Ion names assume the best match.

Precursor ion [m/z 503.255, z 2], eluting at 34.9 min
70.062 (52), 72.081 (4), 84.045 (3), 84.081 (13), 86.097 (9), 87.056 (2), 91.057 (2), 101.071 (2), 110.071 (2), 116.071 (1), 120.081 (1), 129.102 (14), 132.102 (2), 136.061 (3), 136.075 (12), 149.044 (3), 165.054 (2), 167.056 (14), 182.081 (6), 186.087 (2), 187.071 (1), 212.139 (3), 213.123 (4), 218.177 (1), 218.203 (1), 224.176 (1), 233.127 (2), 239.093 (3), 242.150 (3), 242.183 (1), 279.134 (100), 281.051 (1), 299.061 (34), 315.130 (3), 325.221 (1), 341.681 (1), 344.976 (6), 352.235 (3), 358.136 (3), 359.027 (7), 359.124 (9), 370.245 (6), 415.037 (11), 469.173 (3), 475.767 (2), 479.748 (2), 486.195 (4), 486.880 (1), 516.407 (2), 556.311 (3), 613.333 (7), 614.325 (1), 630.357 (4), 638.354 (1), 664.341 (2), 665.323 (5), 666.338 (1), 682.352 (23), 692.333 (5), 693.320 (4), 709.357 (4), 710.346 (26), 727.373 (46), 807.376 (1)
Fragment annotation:
  182.081 y1 +Y
  279.134 y2 +P
  242.183 b2 +KI
  370.245 b3 +Q
  556.311 b5 +GE
  613.333 b6 +G
  727.373 b7 +N
  224.176 b2-H2O
  352.235 b3-H2O
  709.357 b7-H2O
  710.346 b7-NH3
  186.087 int. QG
  187.071 int. GE
  242.150 int. IQ
  315.130 int. QGE
  358.136 int. GEGN
  84.045 E-H2O immonium
  84.081 K-NH3 immonium
  86.097 L/I immonium
  87.056 N immonium
  101.071 Q immonium
  136.075 Y immonium
Peptide: KIQGEGNPY (prob. 99%)
Mods: none
Elemental formula: C44H68N12O15
Share of listed intensity explained: 51%
Bonds covered: 6 of 8
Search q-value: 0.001
Source protein: Zinc finger protein 510 (ZNF510, Q9Y2H8)
Residues: 675-683
Organism: Homo sapiens
Neutral mass: 1004.495 Da
Order not shown by the fragments: K1-I2, G4-E5

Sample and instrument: organism=Homo sapiens. The sample: extract: MHC class I immunoprecipitated peptides. Which protease was used? None; the peptides were measured undigested. Mass spectrometer: orbitrap.